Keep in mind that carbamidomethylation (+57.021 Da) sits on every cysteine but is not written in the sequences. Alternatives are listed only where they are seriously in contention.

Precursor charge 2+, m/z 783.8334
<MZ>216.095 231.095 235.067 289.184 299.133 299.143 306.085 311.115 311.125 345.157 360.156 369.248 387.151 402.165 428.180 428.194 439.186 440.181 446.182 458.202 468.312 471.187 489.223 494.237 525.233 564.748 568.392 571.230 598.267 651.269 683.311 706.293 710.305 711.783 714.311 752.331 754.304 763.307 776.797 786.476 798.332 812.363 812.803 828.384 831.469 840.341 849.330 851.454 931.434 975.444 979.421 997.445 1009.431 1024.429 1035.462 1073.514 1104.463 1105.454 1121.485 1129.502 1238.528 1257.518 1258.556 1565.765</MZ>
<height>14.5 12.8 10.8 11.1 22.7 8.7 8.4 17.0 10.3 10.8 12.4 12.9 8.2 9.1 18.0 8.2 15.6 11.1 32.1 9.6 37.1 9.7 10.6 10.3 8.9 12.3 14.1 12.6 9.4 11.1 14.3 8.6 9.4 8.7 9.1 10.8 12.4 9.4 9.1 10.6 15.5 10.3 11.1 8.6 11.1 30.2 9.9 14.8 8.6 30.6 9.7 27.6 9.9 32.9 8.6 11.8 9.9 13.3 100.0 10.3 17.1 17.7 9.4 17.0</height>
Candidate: SQTEPPEDLMQYE, high, 99%
PTMs: none; Bond coverage: 8 of 12; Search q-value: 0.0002; Protein match: Adapter for ClpXP proteolysis of tmRNA-tagged proteins SspB (sspB, A0A0H3C8F2); Location: 2-14; Organism: Caulobacter vibrioides; Precursor neutral mass: 1565.652 Da; Termini: one end was not made by the enzyme
What each peak is:
- y2+, 311.13
- y3+, 439.19
- y5+, 683.31
- y6+, 798.33
- y8+, 1024.43
- y9+, 1121.49
- b2+, 216.10
- b4+, 446.18
- b9+, 997.45
- y9-NH3+, 1104.46
- b3-H2O+, 299.13
- b4-H2O+, 428.18
- b5-H2O+, 525.23
- b9-H2O+, 979.42
- b11-H2O+, 1238.53
- internal DLM, 360.16
- internal PEDLMQ, 714.31

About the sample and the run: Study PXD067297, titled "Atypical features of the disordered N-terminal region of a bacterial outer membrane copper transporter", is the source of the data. The specimen is from Caulobacter vibrioides NA1000. Sample conditions: strain: NA1000; medium: PYE. enzyme=trypsin. Spectra were acquired on timsTOF Pro.